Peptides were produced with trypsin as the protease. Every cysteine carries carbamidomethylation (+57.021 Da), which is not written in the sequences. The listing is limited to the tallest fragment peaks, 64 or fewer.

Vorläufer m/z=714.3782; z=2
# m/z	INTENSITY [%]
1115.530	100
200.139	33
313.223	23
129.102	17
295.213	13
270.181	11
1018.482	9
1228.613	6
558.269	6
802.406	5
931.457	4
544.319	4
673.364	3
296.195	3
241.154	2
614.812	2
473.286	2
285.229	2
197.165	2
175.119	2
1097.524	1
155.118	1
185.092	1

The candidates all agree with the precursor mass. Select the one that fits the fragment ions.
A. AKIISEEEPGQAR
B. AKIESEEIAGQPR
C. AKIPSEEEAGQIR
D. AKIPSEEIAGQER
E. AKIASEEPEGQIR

C, which is AKIPSEEEAGQIR.

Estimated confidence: near certain
Ion assignments: 175.119 y1, 185.092 int. PS, 200.139 b2, 285.229 a3, 295.213 b3-H2O, 296.195 b3-NH3, 313.223 b3, 473.286 y4, 544.319 y5, 558.269 y10 2+, 614.812 y11 2+, 673.364 y6, 802.406 y7, 931.457 y8, 1018.482 y9, 1097.524 y10-H2O, 1115.530 y10, 1228.613 y11